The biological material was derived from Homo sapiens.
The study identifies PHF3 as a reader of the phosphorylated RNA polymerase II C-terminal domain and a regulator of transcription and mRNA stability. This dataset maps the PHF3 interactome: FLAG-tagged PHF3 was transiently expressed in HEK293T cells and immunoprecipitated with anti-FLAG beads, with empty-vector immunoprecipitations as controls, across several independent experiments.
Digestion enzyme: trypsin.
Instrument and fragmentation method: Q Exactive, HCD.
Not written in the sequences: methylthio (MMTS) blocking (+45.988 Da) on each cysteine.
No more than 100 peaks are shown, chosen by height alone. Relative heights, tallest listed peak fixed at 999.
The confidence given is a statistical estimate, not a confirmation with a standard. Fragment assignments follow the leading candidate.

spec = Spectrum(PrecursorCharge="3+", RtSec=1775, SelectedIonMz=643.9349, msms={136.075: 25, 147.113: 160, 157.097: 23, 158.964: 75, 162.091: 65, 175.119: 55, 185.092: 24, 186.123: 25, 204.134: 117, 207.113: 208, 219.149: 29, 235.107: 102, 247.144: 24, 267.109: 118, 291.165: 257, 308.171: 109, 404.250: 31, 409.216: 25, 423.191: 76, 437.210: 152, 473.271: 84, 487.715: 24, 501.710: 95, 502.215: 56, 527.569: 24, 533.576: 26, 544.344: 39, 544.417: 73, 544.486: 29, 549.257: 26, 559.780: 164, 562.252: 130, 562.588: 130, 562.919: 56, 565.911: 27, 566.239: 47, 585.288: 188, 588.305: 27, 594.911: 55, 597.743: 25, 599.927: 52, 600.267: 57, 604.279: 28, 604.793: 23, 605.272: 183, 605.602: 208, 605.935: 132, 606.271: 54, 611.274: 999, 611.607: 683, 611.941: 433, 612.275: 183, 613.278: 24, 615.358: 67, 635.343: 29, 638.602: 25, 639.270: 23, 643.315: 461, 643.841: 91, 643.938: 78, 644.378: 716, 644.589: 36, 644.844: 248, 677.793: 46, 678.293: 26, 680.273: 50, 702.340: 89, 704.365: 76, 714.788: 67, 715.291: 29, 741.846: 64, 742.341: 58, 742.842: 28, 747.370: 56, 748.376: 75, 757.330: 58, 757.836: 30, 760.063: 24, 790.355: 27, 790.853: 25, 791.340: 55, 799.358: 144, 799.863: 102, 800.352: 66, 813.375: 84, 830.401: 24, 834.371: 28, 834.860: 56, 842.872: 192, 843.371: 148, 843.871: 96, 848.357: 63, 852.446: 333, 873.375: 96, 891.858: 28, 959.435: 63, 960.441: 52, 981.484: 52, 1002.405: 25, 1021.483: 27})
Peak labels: 147.113 y1, 204.134 y2, 291.165 y3, 404.250 y4, 597.743 y10^2, 848.357 y14^2, 891.858 y15^2, 594.911 y15^3, 235.107 b2, 873.375 b7, 1002.405 b8, 501.710 b8^2, 680.273 b11^2, 186.123 y2-H2O, 473.271 y5-H3PO4, 588.305 y6-H3PO4, 702.340 y7-H3PO4, 830.401 y8-H3PO4, 959.435 y9-H3PO4, 677.793 y12-H3PO4^2, 741.846 y13-H3PO4^2, 799.358 y14-H3PO4^2, 842.872 y15-H3PO4^2, 714.788 b12-H3PO4^2, 207.113 a2, 611.274 precursor-H3PO4^3, 267.109 internal-EH, 502.215 internal-DKEE, 611.607 precursor-H3PO4^3 M+1, 611.941 precursor-H3PO4^3 M+2, 612.275 precursor-H3PO4^3 M+3, 678.293 y12-H3PO4^2 M+1, 715.291 b12-H3PO4^2 M+1, 742.341 y13-H3PO4^2 M+1, 742.842 y13-H3PO4^2 M+2, 799.863 y14-H3PO4^2 M+1, 843.371 y15-H3PO4^2 M+1, 843.871 y15-H3PO4^2 M+2, 960.441 y9-H3PO4 M+1
Putative IDs:
1) FSDKEEHEQNDS(+79.97)ISGK - 0.99
Mods: phosphorylation on S12
Molecular formula: C76H117N22O35P
Theoretical neutral mass: 1928.7789 Da
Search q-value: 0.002
Protein: PHD finger protein 3 (PHF3, Q92576)
Organism: Homo sapiens